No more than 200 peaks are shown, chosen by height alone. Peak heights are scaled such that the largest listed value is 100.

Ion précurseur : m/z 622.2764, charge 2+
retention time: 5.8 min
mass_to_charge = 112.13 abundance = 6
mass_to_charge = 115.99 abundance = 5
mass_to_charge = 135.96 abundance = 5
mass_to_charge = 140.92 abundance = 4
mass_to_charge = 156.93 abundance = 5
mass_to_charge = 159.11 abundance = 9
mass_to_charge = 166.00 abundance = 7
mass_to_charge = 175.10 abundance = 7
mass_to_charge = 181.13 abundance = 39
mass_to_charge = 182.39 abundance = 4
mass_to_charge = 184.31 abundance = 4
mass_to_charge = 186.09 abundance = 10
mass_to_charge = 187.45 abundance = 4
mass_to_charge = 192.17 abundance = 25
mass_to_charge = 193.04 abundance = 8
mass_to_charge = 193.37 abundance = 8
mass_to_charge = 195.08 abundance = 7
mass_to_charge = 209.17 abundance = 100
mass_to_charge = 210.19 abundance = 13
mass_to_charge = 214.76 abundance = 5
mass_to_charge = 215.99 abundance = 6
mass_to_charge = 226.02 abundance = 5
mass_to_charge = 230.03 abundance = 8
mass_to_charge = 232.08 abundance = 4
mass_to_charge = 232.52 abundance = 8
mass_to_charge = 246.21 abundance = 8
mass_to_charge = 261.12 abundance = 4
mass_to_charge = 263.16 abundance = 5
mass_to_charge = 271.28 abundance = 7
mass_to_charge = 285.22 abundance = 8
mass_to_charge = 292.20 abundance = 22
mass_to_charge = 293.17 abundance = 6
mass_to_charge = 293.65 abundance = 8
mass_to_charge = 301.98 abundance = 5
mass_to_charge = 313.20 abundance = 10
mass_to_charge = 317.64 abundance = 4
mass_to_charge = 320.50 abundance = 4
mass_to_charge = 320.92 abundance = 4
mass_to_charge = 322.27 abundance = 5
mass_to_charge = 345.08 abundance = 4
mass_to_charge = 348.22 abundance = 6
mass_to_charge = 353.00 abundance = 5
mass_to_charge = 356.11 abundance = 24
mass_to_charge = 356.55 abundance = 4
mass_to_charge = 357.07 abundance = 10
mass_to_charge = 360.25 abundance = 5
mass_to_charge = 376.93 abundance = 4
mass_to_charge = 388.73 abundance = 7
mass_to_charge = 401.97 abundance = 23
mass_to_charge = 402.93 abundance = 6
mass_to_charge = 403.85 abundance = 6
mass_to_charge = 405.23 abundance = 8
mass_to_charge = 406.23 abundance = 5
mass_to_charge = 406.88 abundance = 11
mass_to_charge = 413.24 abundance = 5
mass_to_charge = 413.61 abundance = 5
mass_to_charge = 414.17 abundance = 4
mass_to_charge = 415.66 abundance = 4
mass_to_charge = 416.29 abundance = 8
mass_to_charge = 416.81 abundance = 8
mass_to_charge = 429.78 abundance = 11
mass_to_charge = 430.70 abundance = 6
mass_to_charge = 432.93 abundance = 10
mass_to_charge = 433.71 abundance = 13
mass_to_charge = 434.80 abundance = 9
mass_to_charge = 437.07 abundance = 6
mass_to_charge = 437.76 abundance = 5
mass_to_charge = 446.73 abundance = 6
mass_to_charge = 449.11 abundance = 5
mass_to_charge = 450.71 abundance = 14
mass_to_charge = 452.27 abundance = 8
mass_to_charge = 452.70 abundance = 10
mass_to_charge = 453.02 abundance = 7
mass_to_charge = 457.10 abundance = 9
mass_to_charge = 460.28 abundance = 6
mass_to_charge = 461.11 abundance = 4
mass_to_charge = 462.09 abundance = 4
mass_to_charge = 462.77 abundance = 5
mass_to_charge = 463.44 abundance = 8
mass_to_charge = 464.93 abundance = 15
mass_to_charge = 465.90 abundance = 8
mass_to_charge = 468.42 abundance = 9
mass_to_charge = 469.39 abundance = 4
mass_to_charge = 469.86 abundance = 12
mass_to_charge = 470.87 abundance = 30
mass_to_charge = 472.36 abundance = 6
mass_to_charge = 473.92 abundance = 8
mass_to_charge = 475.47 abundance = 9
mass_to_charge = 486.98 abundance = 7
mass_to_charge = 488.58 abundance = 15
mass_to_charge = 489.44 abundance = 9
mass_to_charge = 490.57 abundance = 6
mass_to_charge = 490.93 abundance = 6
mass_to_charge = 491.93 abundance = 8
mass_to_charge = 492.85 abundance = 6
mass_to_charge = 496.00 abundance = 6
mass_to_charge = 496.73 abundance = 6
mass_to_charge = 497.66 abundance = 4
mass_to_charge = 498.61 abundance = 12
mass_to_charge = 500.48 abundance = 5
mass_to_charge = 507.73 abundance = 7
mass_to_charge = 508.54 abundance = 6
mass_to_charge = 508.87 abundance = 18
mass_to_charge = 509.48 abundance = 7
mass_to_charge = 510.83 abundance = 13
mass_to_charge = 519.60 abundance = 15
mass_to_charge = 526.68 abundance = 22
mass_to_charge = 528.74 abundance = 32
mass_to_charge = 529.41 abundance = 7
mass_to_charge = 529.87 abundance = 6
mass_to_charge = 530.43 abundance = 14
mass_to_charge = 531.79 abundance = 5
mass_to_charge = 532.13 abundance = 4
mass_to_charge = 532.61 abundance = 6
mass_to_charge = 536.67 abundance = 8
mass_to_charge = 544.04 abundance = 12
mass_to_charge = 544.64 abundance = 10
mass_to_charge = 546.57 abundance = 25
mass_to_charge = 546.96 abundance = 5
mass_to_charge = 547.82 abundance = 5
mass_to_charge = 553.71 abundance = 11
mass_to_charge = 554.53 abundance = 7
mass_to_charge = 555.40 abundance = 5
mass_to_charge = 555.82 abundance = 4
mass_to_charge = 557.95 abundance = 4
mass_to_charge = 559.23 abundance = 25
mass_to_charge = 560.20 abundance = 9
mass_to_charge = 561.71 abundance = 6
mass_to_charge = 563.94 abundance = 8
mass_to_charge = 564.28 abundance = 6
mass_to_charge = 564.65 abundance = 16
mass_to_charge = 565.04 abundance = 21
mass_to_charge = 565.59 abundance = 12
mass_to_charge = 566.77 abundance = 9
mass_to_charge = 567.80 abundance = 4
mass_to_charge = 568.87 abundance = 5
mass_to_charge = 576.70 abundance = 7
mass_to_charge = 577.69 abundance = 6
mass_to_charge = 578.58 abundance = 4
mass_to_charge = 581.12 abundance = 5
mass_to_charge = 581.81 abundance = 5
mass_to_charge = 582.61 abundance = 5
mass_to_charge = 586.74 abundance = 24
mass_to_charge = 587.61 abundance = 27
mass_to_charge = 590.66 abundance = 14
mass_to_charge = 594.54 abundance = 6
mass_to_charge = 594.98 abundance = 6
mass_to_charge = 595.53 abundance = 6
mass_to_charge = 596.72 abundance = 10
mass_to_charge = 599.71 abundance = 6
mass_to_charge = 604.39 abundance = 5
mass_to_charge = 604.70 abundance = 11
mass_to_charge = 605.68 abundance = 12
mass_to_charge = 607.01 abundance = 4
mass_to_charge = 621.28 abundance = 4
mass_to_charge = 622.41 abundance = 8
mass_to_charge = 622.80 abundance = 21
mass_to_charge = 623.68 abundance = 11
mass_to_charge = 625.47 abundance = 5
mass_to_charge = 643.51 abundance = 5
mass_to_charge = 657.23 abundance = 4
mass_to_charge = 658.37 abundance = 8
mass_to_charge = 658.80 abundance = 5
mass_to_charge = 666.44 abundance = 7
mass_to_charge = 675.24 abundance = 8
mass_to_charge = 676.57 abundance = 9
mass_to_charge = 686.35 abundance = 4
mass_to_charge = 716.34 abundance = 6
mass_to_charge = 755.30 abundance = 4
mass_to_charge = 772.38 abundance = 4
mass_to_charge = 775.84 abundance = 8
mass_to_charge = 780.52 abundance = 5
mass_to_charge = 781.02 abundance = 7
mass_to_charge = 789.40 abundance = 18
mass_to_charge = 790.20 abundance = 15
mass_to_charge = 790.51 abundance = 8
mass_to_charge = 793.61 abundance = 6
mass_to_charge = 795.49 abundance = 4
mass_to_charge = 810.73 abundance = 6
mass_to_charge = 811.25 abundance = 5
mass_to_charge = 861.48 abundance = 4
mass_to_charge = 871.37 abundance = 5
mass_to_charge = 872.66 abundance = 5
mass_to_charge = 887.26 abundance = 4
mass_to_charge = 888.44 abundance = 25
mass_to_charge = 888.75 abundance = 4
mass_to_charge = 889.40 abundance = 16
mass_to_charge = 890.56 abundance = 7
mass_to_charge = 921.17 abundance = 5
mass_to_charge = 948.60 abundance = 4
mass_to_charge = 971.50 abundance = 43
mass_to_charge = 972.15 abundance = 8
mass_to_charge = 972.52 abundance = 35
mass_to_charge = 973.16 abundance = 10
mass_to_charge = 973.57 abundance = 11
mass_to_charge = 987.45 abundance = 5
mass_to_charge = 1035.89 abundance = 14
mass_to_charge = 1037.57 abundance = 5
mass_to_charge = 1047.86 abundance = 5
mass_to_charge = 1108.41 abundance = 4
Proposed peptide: AHM[Oxidation]VDDAQNAR [firm]
Modifications: oxidation on M3
Chemical formula: C48H78N18O19S
Precursor error: -2.3 ppm
Intensity explained: 15%
Bond coverage: 8 of 10
Precursor neutral mass: 1242.538 Da
Order not fixed by the main ion series: A7-Q8
Peak identities:
  209.17 b2
  181.13 a2
  559.23 y5
  888.44 y8
  586.74 y10++
  356.11 b3
  789.40 y7
  560.20 y5 isotope
  246.21 y2
  175.10 y1
  360.25 y3
  772.38 y7-NH3

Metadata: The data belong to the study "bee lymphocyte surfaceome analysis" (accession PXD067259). The sample comes from Apis mellifera. Recorded for this sample: material: hemocytes; extract: cell-surface tryptic shaving peptides. The digest was prepared with trypsin. Setup: Orbitrap Exploris 240, HCD. Low-resolution MS/MS; allow 0.5 m/z on fragment masses.